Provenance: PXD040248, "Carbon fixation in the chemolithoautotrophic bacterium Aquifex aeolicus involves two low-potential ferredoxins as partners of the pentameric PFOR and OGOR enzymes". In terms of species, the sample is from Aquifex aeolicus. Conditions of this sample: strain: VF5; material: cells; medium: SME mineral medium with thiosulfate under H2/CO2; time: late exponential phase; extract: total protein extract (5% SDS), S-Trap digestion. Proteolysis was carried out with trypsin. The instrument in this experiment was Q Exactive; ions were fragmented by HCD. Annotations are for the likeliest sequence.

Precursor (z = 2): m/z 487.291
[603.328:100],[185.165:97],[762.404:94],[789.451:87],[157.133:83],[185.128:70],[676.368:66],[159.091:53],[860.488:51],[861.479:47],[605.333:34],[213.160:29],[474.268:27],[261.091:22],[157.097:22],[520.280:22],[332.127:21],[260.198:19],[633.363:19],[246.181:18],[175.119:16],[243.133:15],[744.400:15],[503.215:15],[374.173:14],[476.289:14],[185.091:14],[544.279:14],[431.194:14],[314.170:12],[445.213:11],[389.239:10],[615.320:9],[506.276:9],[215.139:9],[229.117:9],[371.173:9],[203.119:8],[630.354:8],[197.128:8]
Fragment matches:
y2 246.181
y4 476.289
y5 605.333
y6 676.368
y7 789.451
y8 860.488
b2 185.128
a2 157.133
internal LAE 314.170
internal AEM 332.127
internal AEMV 431.194
internal LAEM 445.213
Shortlist:
1) LALAEMVVK: near certain, 99%
PTMs: none; Elemental formula: C44H80N10O12S; Monoisotopic mass: 972.5678 Da; Backbone bonds with an ion: 6 of 8; Neutral mass: 972.567 Da
Likely interfering peptide: LVEIMELK [z=2] - b2 213.160, y2 260.198, y3 389.239, y4 520.280, y5 633.363, y6 762.404, y7 861.479